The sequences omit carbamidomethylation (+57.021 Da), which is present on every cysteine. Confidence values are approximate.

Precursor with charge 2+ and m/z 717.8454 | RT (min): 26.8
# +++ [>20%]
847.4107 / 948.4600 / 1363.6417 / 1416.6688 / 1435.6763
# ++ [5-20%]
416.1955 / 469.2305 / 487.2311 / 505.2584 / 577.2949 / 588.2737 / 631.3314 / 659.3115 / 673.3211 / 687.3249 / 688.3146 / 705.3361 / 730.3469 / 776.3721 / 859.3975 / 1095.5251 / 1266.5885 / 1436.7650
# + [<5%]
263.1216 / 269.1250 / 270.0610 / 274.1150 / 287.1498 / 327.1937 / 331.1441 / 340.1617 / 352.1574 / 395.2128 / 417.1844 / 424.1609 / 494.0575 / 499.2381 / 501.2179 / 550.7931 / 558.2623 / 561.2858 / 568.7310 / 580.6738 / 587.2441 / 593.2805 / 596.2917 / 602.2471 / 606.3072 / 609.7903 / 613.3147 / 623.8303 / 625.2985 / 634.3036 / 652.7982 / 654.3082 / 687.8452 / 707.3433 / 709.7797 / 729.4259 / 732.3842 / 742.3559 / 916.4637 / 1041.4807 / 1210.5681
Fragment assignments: 505.2584 [y4] | 705.3361 [y6] | 776.3721 [y7] | 847.4107 [y8] | 948.4600 [y9] | 1095.5251 [y10] | 1266.5885 [y13] | 1363.6417 [y14] | 340.1617 [b5] | 487.2311 [b6] | 588.2737 [b7] | 659.3115 [b8] | 730.3469 [b9] | 859.3975 [b10] | 687.3249 [y6-H2O] | 688.3146 [y6-NH3] | 673.3211 [y14-H2O²⁺] | 269.1250 [int. PGGG] | 331.1441 [int. QAM] | 416.1955 [int. PGGGF]
Shortlist:
* APGGGFTAAEAQAMR (prob. 99%)
Chemical formula: C60H95N19O20S
Precursor error: +2.9 ppm
Share of listed intensity explained: 54%
Backbone bonds with an ion: 9 of 14
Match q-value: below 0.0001
Organism: Brucella abortus
Neutral mass: 1433.676 Da

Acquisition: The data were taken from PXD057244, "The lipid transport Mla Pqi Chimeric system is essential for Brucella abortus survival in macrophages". The sample was taken from Brucella abortus. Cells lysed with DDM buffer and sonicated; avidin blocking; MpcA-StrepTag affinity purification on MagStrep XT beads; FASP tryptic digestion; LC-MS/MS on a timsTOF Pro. Conditions of this sample: material: cell lysate; extract: Strep-tag affinity pull-down of MpcA (MagStrep XT beads). Enzyme: trypsin. Recorded on timsTOF Pro.